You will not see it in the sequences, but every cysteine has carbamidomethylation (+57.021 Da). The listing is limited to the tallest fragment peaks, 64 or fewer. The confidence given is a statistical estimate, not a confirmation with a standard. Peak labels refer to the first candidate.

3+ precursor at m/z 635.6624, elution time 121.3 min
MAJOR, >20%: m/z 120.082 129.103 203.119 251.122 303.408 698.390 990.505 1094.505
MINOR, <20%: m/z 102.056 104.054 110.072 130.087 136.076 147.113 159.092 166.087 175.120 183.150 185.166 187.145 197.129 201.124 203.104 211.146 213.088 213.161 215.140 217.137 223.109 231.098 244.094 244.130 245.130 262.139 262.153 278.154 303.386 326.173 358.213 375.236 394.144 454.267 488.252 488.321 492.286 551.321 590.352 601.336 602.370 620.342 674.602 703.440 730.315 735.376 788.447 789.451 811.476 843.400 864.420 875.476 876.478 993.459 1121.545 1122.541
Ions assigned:
  102.06 imm E
  104.05 imm M
  120.08 imm F
  129.10 y1-H2O
  130.09 y1-NH3
  147.11 y1
  244.13 b2
  278.15 y2
  326.17 int(DPI)
  358.21 int(IPF)
  454.27 b4
  492.29 y4
  551.32 b5
  620.34 y5
  698.39 b6
  735.38 y6
  811.48 b7
  864.42 y7
  993.46 y8
  1094.51 y9
Leading candidate: KDPIPFLTEEDQTLMK (near certain)
PTMs: none
Chemical formula: C85H137N19O28S
Monoisotopic mass: 1903.9601 Da
Mass error: +2.8 ppm
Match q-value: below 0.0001
Likely co-fragmented peptide: FMDSWNLISR [z=2] - y1 175.12, y2 262.15, y3 375.24, b3 394.14, y4 488.32, y6 788.45, y7 875.48, y8 990.51, y9 1121.55

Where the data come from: In terms of species, the sample is from Drosophila melanogaster. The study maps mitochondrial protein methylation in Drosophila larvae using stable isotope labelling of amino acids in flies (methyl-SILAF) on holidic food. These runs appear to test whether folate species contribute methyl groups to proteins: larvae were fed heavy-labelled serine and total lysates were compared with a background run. Digestion was done with trypsin. Frag. method: HCD.